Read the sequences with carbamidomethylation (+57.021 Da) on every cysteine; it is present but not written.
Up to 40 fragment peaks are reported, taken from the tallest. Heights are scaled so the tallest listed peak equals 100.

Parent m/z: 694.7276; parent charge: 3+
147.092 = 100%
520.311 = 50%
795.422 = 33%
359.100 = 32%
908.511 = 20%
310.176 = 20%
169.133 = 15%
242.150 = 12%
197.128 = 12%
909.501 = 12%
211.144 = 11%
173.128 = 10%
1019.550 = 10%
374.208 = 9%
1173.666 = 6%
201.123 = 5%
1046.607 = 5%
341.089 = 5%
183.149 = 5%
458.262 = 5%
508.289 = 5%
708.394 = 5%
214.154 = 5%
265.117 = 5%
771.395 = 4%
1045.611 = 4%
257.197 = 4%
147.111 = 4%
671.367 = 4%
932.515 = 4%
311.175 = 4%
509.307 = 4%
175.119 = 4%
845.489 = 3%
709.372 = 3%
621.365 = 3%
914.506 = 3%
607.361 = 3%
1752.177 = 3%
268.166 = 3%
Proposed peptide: KKPVAGTYSLQISSTPLYK at M+1
Posterior probability: 90%
Modifications: none
Calculated monoisotopic mass: 2080.1568 Da
Explained intensity: 41%
Backbone bonds with an ion: 11 of 18
Taxon: Homo sapiens
Measured neutral mass: 2081.161 Da (M+1 peak)
Order not fixed by the main ion series: P3-Y8, P16-L17
Assigned peaks: {"147.111": "y1", "257.197": "b2", "268.166": "int. PVA", "310.176": "y2", "374.208": "int. PLY", "520.311": "y4", "621.365": "y5", "708.394": "y6", "795.422": "y7", "845.489": "b8", "908.511": "y8", "914.506": "b9-H2O", "932.515": "b9", "1019.550": "y9-NH3", "1045.611": "b10", "1046.607": "b10 isotope", "1173.666": "b11"}

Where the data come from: The analysed material came from Homo sapiens. Peptides were generated by digestion with trypsin. For these spectra the fragmentation method was HCD.